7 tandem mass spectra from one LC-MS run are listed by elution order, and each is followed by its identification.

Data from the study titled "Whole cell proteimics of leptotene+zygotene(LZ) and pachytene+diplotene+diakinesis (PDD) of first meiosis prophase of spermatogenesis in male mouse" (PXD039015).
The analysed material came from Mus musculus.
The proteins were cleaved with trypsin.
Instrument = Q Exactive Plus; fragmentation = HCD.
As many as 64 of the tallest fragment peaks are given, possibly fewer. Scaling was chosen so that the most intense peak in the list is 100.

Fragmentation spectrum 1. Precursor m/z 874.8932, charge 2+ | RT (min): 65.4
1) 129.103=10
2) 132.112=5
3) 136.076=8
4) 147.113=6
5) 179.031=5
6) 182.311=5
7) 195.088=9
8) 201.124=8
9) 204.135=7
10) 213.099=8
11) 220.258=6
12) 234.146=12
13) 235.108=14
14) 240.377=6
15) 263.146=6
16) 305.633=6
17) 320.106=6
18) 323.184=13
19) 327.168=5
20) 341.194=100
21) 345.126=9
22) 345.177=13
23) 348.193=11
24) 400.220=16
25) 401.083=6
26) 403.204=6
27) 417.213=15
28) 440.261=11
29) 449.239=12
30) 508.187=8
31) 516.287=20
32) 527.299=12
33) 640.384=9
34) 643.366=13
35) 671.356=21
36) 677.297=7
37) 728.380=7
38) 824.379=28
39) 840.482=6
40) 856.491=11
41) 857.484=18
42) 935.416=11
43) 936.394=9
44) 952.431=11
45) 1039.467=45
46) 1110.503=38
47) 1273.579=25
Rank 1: LSGSMYASQGSSGSSQSK
P(correct): 0.99
Alternative assignments: none found
Modifications: none
Molecular formula: C69H113N21O30S
Share of listed intensity explained: 36%
From protein: Mediator of RNA polymerase II transcription subunit 1 (Med1, Q925J9)
Precursor neutral mass: 1747.772 Da
Residues whose order the peaks leave open: L1-S2, G3-S4, G10-S14, S15-Q16
Labelled peaks: 129.103 y1-H2O; 136.076 Imm-Y; 147.113 y1; 201.124 b2; 234.146 y2; 327.168 b4-H2O; 345.177 b4; 449.239 y4; 824.379 y9; 935.416 y10-NH3; 952.431 y10; 1039.467 y11; 1110.503 y12; 1273.579 y13

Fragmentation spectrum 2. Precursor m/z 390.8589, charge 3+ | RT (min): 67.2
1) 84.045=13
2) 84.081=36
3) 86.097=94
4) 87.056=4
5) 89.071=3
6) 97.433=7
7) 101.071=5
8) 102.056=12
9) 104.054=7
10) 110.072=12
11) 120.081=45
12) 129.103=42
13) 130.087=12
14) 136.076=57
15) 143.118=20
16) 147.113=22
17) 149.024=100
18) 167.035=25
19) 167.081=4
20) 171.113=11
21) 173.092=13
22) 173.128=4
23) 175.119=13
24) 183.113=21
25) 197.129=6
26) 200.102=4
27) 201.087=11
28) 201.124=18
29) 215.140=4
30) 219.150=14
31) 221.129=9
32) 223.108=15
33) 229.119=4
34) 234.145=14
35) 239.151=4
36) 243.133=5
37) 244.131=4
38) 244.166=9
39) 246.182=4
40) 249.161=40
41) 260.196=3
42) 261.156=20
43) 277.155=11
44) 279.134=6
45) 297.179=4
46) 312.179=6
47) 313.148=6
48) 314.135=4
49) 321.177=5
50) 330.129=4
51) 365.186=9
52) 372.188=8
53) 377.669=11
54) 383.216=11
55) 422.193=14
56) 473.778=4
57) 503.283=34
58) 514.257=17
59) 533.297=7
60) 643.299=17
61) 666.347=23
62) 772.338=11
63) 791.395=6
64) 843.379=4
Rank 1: EVVAEEMAHR
P(correct): 0.99
Alternative assignments: none found
Modifications: none
Molecular formula: C48H79N15O17S
Share of listed intensity explained: 18%
From protein: Formin-binding protein 1-like (Fnbp1l, Q8K012)
Precursor neutral mass: 1169.555 Da
Residues whose order the peaks leave open: E1-V2
Labelled peaks: 84.045 Imm-E-H2O; 102.056 a1; 104.054 Imm-M; 110.072 Imm-H; 175.119 y1; 201.124 a2; 229.119 b2; 312.179 y2; 313.148 y5-H2O++; 377.669 y6-H2O++; 383.216 y3; 422.193 y7++; 514.257 y4; 643.299 y5; 772.338 y6; 843.379 y7

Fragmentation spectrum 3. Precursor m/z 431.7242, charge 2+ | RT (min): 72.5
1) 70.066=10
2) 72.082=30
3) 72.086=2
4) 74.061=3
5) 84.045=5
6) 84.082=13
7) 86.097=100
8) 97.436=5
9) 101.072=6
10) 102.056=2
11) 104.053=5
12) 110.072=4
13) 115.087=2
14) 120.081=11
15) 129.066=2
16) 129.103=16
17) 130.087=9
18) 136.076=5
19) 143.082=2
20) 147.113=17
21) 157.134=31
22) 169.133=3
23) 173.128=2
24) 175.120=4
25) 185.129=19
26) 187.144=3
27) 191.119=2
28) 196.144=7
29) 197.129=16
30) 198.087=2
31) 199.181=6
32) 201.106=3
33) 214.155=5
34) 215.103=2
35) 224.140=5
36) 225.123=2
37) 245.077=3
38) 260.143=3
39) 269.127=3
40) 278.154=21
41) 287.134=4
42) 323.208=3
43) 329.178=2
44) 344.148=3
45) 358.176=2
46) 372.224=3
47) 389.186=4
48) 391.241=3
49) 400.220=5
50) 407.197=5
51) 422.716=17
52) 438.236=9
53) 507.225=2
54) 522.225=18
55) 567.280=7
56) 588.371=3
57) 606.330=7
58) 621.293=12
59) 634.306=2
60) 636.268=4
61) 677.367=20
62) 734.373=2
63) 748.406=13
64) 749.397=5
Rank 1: QLVDEMK
P(correct): 0.99
Alternative assignments: none found
Modifications: none
Molecular formula: C36H63N9O13S
Share of listed intensity explained: 59%
From protein: Structural maintenance of chromosomes flexible hinge domain-containing protein 1 (Smchd1, Q6P5D8)
Precursor neutral mass: 861.434 Da
Residues whose order the peaks leave open: none
Labelled peaks: 72.082 Imm-V; 84.045 Imm-E-H2O; 84.082 Imm-K-NH3; 86.097 Imm-L/I; 101.072 a1; 102.056 Imm-E; 104.053 Imm-M; 129.103 y1-H2O; 130.087 y1-NH3; 147.113 y1; 214.155 a2; 215.103 internal VD; 224.140 b2-H2O; 225.123 b2-NH3; 245.077 internal DE; 260.143 y2-H2O; 278.154 y2; 323.208 b3-H2O; 344.148 internal VDE; 389.186 y3-H2O; 407.197 y3; 422.716 parent-H2O++; 438.236 b4-H2O; 522.225 y4; 567.280 b5-H2O; 621.293 y5; 734.373 y6
Likely also present: LAAGSAIMK/2 at m/z 431.25, with 185.129 b2; 391.241 y3; 400.220 b5; 606.330 y6; 677.367 y7; 748.406 y8

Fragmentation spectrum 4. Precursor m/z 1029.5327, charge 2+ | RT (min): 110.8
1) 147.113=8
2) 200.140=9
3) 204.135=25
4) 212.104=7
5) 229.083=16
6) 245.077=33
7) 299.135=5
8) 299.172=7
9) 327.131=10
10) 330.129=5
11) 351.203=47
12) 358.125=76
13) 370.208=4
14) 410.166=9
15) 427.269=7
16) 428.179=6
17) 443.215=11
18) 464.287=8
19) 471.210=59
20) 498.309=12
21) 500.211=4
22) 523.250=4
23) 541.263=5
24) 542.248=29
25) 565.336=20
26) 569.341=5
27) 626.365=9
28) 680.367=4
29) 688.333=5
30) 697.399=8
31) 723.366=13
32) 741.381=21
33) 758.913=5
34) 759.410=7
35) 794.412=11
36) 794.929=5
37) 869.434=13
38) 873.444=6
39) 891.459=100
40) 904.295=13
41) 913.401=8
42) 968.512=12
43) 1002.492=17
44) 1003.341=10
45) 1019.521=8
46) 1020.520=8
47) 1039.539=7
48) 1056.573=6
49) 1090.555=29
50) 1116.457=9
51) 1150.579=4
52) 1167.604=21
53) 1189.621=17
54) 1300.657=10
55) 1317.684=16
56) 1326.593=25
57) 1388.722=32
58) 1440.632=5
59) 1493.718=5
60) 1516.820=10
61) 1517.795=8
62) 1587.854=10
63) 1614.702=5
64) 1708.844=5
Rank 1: [Acetyl]-ADEIAKAQVAQPGGDTIFGK
P(correct): 0.99
Alternative assignments: none found
Modifications: acetylation on the N-terminus
Molecular formula: C90H144N24O31
Share of listed intensity explained: 83%
From protein: Adenosine 5'-monophosphoramidase HINT1 (Hint1, P70349)
Precursor neutral mass: 2057.051 Da
Residues whose order the peaks leave open: A1-D2
Labelled peaks: 147.113 y1; 200.140 internal AK; 204.135 y2; 212.104 internal PGG; 229.083 b2; 245.077 internal DE; 299.172 internal AQV; 327.131 internal PGGD; 330.129 a3; 351.203 y3; 358.125 b3; 370.208 internal AQVA; 427.269 internal KAQV; 428.179 internal PGGDT; 443.215 a4; 464.287 y4; 471.210 b4; 541.263 internal PGGDTI; 542.248 b5; 565.336 y5; 680.367 y6; 723.366 b7-H2O; 741.381 b7; 758.913 y15++; 759.410 y15++ isotope; 794.412 y8; 869.434 b8; 873.444 y9-H2O; 891.459 y9; 968.512 b9; 1002.492 y10-NH3; 1019.521 y10; 1020.520 parent-H2O++; 1039.539 b10; 1090.555 y11; 1150.579 b11-NH3; 1167.604 b11; 1189.621 y12; 1300.657 y13-NH3; 1317.684 y13; 1388.722 y14; 1493.718 b15; 1516.820 y15; 1587.854 y16

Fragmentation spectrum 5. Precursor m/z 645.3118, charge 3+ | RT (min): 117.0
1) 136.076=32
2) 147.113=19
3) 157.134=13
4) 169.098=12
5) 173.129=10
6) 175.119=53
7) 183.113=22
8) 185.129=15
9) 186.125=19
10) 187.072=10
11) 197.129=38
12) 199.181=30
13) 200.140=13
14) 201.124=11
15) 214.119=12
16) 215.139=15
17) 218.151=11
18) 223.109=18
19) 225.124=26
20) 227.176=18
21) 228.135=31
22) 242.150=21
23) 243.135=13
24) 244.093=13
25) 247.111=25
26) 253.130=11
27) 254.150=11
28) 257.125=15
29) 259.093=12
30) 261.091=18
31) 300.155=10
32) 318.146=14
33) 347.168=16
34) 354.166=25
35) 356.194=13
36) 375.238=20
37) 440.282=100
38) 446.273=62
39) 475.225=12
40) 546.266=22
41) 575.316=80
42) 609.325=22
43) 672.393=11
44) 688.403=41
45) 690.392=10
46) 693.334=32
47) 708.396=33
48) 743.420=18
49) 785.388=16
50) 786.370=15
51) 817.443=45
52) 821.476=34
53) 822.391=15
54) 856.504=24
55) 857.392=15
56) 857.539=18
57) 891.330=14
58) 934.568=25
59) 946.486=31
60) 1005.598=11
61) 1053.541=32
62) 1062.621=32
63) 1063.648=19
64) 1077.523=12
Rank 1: LADAQSEAAMEEIEATVR
P(correct): 0.99
Alternative assignments: none found
Modifications: none
Molecular formula: C79H132N22O32S
Share of listed intensity explained: 28%
From protein: Iron-sulfur cluster co-chaperone protein HscB (Hscb, Q8K3A0)
Precursor neutral mass: 1932.914 Da
Residues whose order the peaks leave open: L1-A2, A4-A8, T16-V17
Labelled peaks: 157.134 a2; 175.119 y1; 185.129 b2; 300.155 b3; 375.238 y3; 446.273 y4; 575.316 y5; 688.403 y6; 786.370 b8; 817.443 y7; 857.392 b9; 946.486 y8; 1077.523 y9
Likely also present: GAVGALLVYDIAK/2 at m/z 645.38, with 147.113 y1; 218.151 y2; 228.135 b3; 356.194 b5; 609.325 y5; 708.396 y6; 821.476 y7; 934.568 y8; 1005.598 y9; 1062.621 y10

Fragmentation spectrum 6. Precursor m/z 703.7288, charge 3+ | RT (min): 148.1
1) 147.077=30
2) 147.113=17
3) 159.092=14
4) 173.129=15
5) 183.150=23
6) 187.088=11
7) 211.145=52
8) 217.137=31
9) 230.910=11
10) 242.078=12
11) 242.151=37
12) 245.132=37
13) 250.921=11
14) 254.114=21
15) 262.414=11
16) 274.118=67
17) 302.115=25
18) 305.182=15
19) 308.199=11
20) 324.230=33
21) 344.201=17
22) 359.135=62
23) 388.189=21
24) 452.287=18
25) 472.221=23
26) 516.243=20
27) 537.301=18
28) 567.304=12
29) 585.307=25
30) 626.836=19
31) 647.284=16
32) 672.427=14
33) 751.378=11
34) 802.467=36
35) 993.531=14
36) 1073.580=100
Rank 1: DWGLLPLLQPSSPSSLLSAK
P(correct): 0.90
Alternative assignments: none found
Modifications: none
Molecular formula: C97H157N23O29
Share of listed intensity explained: 65%
From protein: Speckle targeted PIP5K1A-regulated poly(A) polymerase (Tut1, Q8R3F9)
Precursor neutral mass: 2108.165 Da
Residues whose order the peaks leave open: D1-W2, P6-Q9, P10-S12, P13-L17, S18-A19
Labelled peaks: 147.113 y1; 159.092 Imm-W; 183.150 internal LP-CO; 211.145 internal LP; 242.151 internal LQ; 274.118 a2; 302.115 b2; 305.182 y3; 324.230 internal LLP; 344.201 y7-H2O++; 359.135 b3; 452.287 internal PLLQ; 472.221 b4; 537.301 y11++; 567.304 b5-H2O; 585.307 b5; 802.467 y8; 1073.580 y11

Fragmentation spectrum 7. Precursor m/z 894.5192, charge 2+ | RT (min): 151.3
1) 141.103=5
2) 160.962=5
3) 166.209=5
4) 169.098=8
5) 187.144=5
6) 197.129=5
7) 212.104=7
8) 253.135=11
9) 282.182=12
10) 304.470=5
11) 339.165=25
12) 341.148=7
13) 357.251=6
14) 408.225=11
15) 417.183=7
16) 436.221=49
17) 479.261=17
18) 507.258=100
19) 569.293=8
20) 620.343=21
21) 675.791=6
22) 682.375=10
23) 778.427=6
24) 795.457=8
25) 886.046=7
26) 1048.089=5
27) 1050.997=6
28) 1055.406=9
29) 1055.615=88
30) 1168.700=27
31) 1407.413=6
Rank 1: [Gln->pyro-Glu]-QLNPALIPTLQELLNK
P(correct): 0.90
Alternative assignments: none found
Modifications: cyclisation to pyroglutamate on the N-terminus
Molecular formula: C82H138N20O24
Share of listed intensity explained: 79%
From protein: Ubiquitin carboxyl-terminal hydrolase 34 (Usp34, Q6ZQ93)
Precursor neutral mass: 1787.024 Da
Residues whose order the peaks leave open: Q1-N3, P8-K16
Labelled peaks: 141.103 internal PA-CO; 169.098 internal PA; 197.129 a2; 212.104 internal NP; 282.182 internal PAL; 339.165 b3; 408.225 a4; 436.221 b4; 479.261 a5; 507.258 b5; 569.293 internal PTLQE; 620.343 b6; 682.375 internal PTLQEL; 1055.615 y9; 1168.700 y10